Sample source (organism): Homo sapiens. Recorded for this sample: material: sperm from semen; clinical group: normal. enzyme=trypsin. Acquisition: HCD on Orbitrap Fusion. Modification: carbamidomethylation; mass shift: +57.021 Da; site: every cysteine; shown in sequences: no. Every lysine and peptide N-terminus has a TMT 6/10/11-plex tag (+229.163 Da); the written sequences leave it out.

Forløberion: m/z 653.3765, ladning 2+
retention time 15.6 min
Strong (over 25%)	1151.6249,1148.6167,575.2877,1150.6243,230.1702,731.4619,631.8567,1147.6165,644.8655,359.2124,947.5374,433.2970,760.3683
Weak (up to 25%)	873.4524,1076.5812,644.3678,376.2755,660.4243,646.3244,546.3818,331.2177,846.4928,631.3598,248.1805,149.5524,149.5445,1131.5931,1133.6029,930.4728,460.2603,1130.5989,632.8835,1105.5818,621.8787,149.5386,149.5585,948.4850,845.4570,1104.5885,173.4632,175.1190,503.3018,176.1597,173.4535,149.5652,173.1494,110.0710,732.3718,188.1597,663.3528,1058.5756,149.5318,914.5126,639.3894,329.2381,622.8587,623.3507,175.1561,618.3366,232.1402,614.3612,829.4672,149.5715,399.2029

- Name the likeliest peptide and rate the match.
  ETDANLGK
Estimated confidence: 0.99

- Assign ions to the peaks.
  230.1702,tag ion
331.2177,a1
359.2124,b1
376.2755,y1
433.2970,y2
460.2603,b2
546.3818,y3
575.2877,b3
644.3678,precursor-18^2
644.8655,precursor-17^2
646.3244,b4
660.4243,y4
731.4619,y5
732.3718,a5
760.3683,b5
829.4672,y6-17
845.4570,a6
846.4928,y6
873.4524,b6
930.4728,b7
947.5374,y7

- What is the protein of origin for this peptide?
  Vesicle transport through interaction with t-SNAREs homolog 1A (VTI1A, Q96AJ9), residues 169 to 176.

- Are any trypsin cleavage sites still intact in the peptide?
  No.

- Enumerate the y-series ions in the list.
  y1, y2, y3, y4, y5, y6 and y7.